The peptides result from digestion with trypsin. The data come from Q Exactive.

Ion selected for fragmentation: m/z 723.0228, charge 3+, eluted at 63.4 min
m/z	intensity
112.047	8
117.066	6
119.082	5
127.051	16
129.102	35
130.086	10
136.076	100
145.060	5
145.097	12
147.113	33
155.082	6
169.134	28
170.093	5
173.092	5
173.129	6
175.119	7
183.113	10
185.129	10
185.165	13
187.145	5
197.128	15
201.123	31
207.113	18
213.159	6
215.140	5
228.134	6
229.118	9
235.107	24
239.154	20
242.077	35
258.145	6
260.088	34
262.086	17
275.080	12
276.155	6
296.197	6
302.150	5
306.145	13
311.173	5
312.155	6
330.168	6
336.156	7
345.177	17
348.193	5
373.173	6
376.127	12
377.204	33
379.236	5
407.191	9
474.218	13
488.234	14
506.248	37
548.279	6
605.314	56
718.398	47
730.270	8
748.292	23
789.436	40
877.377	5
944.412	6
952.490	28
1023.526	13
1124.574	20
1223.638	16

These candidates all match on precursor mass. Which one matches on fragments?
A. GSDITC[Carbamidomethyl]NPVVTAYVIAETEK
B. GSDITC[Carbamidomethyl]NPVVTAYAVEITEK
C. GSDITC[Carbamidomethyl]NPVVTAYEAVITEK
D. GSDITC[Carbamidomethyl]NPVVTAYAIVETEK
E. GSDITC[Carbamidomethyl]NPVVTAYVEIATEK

D (GSDITC[Carbamidomethyl]NPVVTAYAIVETEK). Compare the matched b and y ions: 15 for A, 15 for B, 14 for C, 17 for D and 14 for E.

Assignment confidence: confident
Peak labels: imm Y = 136.076; y5+ = 605.314; y6+ = 718.398; y7+ = 789.436; y4+ = 506.248; b3-H2O+ = 242.077; y1-H2O+ = 129.102; b3+ = 260.088; y1+ = 147.113; y3+ = 377.204; internal VT = 201.123; y8+ = 952.490; internal PV-CO = 169.134; internal AY = 235.107; b7+ = 748.292; y10+ = 1124.574; internal AY-CO = 207.113; internal TC[Carbamidomethyl] = 262.086; a4+ = 345.177; y11+ = 1223.638; b2-H2O+ = 127.051; internal PV = 197.128; y4-H2O+ = 488.234; y9+ = 1023.526; internal AYA = 306.145; internal IV-CO = 185.165; b5+ = 474.218; internal TC[Carbamidomethyl]N = 376.127; internal TA-CO = 145.097; internal C[Carbamidomethyl]N = 275.080; y1-NH3+ = 130.086; internal VT-H2O = 183.113; internal AI = 185.129; internal DI = 229.118; internal TAYA = 407.191; b7-H2O+ = 730.270; internal TAY = 336.156; y2+ = 276.155; b4+ = 373.173; internal VT-CO = 173.129; internal DIT-H2O = 312.155; internal TA-H2O = 155.082; a2+ = 117.066; y2-H2O+ = 258.145; internal IV = 213.159; internal DIT = 330.168; internal PVV = 296.197; b9+ = 944.412; internal IT-CO = 187.145; b2+ = 145.060; internal IT = 215.140; internal TA = 173.092; internal YAI = 348.193; internal NPV = 311.173